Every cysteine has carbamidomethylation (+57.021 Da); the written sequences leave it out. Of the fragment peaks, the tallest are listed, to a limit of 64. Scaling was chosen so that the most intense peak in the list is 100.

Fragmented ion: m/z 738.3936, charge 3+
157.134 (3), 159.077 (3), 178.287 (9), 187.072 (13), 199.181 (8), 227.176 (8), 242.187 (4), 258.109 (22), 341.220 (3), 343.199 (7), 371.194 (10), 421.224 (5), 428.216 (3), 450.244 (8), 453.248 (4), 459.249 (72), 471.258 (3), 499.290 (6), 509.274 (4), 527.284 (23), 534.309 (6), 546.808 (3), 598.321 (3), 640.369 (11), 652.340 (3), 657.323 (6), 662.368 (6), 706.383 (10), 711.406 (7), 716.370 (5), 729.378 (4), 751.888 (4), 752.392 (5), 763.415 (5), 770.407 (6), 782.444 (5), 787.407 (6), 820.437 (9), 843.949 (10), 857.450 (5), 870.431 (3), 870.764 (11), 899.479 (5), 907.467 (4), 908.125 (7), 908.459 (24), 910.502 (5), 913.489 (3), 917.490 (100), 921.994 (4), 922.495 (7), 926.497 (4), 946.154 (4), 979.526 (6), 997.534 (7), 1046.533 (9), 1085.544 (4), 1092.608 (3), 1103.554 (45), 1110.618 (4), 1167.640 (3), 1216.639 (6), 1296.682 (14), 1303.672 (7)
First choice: GEAIGVIAAQSIGEPGTQLTMR(+14.02) - 85%
Modifications: methylation on R22; Molecular formula: C94H161N27O32S; Precursor mass error: +3.1 ppm; Explained intensity: 79%; Protein: DNA-directed RNA polymerase subunit beta' (rpoC, P0A8T8); Position in protein: 912-933; Taxon: Escherichia coli; Precursor neutral mass: 2212.159 Da; Order not fixed by the main ion series: G1-E2, T20-R22
Peak labels:
a2 159.077
b2 187.072
b3 258.109
int. AIGV 341.220
a4 343.199
b4 371.194
y3 421.224
b5 428.216
y8-H2O++ 450.244
y8++ 459.249
a6 499.290
b6-H2O 509.274
b6 527.284
y4 534.309
int. PGTQLT 598.321
b7 640.369
y12++ 652.340
y5 662.368
b8 711.406
y13++ 716.370
y14++ 751.888
y14++ isotope 752.392
y6 763.415
b9 782.444
y15++ 787.407
y7 820.437
y16++ 843.949
y8-H2O 899.479
b10 910.502
y18-NH3++ 913.489
y8 917.490
y18++ 921.994
y18++ isotope 922.495
b11-H2O 979.526
b11 997.534
y9 1046.533
y10-H2O 1085.544
b12-H2O 1092.608
y10 1103.554
b12 1110.618
b13 1167.640
y11 1216.639
b14 1296.682
y12 1303.672

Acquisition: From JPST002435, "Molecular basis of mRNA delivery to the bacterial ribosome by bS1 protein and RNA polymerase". Sampled organism(s): Escherichia coli. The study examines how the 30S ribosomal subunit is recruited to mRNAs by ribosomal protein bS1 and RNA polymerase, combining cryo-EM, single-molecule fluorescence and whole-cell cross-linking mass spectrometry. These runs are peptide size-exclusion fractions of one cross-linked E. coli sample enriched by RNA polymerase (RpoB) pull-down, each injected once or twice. Recorded for this sample: fraction: peptide SEC fraction 7. Digestion: trypsin. Acquisition: HCD on Orbitrap Fusion Lumos.